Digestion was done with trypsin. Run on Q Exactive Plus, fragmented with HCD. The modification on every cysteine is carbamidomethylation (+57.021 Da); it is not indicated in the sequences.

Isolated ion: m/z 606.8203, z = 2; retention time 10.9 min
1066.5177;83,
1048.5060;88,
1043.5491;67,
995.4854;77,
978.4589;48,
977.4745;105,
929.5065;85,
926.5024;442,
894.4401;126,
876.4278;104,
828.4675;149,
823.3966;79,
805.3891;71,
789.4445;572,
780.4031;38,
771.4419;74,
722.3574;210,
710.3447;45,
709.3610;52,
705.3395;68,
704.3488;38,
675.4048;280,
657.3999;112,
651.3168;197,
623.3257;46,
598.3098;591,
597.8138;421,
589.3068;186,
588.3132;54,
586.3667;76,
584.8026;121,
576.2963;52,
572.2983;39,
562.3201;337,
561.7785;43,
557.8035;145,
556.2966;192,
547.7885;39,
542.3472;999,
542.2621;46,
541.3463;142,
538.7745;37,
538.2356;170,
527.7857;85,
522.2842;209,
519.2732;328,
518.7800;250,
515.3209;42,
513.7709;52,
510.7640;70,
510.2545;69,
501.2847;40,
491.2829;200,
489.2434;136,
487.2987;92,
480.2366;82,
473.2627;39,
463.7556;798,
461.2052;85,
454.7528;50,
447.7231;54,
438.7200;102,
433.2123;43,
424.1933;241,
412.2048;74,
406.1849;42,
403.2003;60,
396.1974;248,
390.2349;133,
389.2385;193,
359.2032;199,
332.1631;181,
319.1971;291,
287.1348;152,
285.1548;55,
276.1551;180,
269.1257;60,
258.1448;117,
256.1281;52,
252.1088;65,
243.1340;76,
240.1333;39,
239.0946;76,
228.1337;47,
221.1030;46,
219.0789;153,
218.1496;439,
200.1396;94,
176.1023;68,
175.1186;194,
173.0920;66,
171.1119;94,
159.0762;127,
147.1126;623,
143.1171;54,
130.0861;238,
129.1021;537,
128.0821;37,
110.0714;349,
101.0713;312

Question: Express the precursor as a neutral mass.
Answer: Using (m/z − 1.00728) × 2, the mass is 1211.626 Da.

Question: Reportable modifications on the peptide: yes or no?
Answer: Nope.

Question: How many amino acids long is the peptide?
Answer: It has 12 residues.

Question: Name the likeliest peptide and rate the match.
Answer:
- TGQHNLATATAK, very high

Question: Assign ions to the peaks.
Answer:
m/z 147.1126: y(1)+
m/z 218.1496: y(2)+
m/z 319.1971: y(3)+
m/z 390.2349: y(4)+
m/z 491.2829: y(5)+
m/z 562.3201: y(6)+
m/z 675.4048: y(7)+
m/z 789.4445: y(8)+
m/z 926.5024: y(9)+
m/z 463.7556: y(9)++
m/z 527.7857: y(10)++
m/z 556.2966: y(11)++
m/z 159.0762: b(2)+
m/z 287.1348: b(3)+
m/z 424.1933: b(4)+
m/z 538.2356: b(5)+
m/z 651.3168: b(6)+
m/z 722.3574: b(7)+
m/z 823.3966: b(8)+
m/z 412.2048: b(8)++
m/z 894.4401: b(9)+
m/z 447.7231: b(9)++
m/z 995.4854: b(10)+
m/z 1066.5177: b(11)+
m/z 129.1021: y(1)-H2O+
m/z 130.0861: y(1)-NH3+
m/z 200.1396: y(2)-H2O+
m/z 657.3999: y(7)-H2O+
m/z 771.4419: y(8)-H2O+
m/z 454.7528: y(9)-H2O++
m/z 518.7800: y(10)-H2O++
m/z 519.2732: y(10)-NH3++
m/z 547.7885: y(11)-NH3++
m/z 269.1257: b(3)-H2O+
m/z 406.1849: b(4)-H2O+
m/z 704.3488: b(7)-H2O+
m/z 805.3891: b(8)-H2O+
m/z 403.2003: b(8)-H2O++
m/z 876.4278: b(9)-H2O+
m/z 438.7200: b(9)-H2O++
m/z 977.4745: b(10)-H2O+
m/z 978.4589: b(10)-NH3+
m/z 489.2434: b(10)-H2O++
m/z 1048.5060: b(11)-H2O+
m/z 396.1974: a(4)+
m/z 623.3257: a(6)+
m/z 597.8138: prec-H2O++
m/z 598.3098: prec-NH3++
m/z 173.0920: internal AT
m/z 228.1337: internal NL
m/z 252.1088: internal HN
m/z 101.0713: immonium Q
m/z 110.0714: immonium H

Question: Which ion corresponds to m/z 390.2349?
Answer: You are looking at y(4)+ at m/z 390.2349, which corresponds to the last 4 residues (ATAK), charge 1+.

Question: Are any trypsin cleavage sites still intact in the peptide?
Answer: There are none.